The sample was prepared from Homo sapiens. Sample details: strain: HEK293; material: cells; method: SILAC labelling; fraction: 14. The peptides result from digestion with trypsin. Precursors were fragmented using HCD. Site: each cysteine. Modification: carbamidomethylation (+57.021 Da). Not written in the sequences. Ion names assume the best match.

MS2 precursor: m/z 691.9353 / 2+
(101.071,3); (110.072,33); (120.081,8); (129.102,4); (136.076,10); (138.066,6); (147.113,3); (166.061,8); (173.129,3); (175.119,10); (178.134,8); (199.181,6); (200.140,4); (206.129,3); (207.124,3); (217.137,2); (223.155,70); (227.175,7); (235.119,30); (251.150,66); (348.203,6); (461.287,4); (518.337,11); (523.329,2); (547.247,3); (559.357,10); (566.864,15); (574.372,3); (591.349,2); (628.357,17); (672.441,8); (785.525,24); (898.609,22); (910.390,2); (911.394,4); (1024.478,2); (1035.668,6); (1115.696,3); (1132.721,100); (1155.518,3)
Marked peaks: 175.119 [y(1) +R], 559.357 [y(5)], 672.441 [y(6) +L], 785.525 [y(7) +L], 898.609 [y(8) +I], 1035.668 [y(9) +H], 518.337 [y(9)²⁺], 1132.721 [y(10) +P], 566.864 [y(10)²⁺], 251.150 [b(2) +HL], 348.203 [b(3) +P], 1115.696 [y(10)-NH3], 223.155 [a(2)], 199.181 [int(IL-CO)], 207.124 [int(PH-CO)], 227.175 [int(IL)], 235.119 [int(PH)], 461.287 [int(LPHI)], 574.372 [int(PHILL)], 110.072 [Imm-H]
Candidate peptides:
1) HLPHILLGTLLR, very strong
Mods: none
Formula: C65H111N19O14
Calculated monoisotopic mass: 1381.8558 Da
Intensity explained: 81%
Cleavages seen: 7 of 11
Taxon: Homo sapiens
Order not shown by the fragments: H1-L2, G8-L11